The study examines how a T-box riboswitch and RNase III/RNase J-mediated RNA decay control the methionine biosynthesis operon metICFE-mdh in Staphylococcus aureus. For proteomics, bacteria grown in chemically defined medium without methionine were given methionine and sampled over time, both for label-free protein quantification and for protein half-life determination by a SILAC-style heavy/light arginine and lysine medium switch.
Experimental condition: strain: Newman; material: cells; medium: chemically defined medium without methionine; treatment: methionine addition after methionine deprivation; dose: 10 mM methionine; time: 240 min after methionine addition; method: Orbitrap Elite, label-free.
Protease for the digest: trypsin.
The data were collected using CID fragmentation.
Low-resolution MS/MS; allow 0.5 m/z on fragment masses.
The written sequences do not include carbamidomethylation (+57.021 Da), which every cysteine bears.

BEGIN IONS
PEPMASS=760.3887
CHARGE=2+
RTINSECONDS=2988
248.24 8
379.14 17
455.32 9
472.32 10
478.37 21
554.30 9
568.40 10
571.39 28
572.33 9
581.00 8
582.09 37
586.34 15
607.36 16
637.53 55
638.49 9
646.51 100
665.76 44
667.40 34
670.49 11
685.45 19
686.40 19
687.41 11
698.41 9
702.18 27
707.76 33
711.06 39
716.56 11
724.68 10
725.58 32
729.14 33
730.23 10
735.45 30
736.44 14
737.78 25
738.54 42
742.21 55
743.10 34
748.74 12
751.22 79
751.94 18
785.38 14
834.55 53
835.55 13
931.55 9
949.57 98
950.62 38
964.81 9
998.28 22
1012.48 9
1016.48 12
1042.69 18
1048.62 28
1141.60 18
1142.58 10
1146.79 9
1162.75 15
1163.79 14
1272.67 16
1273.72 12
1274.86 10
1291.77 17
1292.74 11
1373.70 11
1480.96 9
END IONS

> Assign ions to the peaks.
248.24 is y2+, 379.14 is y3+, 478.37 is y4+, 607.36 is y5+, 735.45 is y6+, 834.55 is y7+, 949.57 is y8+, 1048.62 is y9+, 1162.75 is y10+, 582.09 is y10++, 1291.77 is y11+, 646.51 is y11++, 711.06 is y12++, 472.32 is b4+, 571.39 is b5+, 686.40 is b6+, 785.38 is b7+, 1042.69 is b9+, 1141.60 is b10+, 1272.67 is b11+, 1373.70 is b12+, 931.55 is y8-H2O+, 455.32 is b4-NH3+, 554.30 is b5-NH3+, 751.22 is precursor-H2O++, 572.33 is b5+ iso1, 687.41 is b6+ iso1, 736.44 is y6+ iso1, 835.55 is y7+ iso1, 950.62 is y8+ iso1, 1142.58 is b10+ iso1, 1163.79 is y10+ iso1, 1292.74 is y11+ iso1

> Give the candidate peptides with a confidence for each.
VEENVDVKEVMTK
Match confidence: high
Other contenders: none found

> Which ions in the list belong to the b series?
b4, b5, b6, b7, b9, b10, b11 and b12.

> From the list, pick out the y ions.
y2, y3, y4, y5, y6, y7, y8, y9, y10, y11 and y12.

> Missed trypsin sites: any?
No cut occurred after K8, so the count is 1.

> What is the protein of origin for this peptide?
Phosphoglucosamine mutase (glmM, A6QJ02), residues 386 to 398.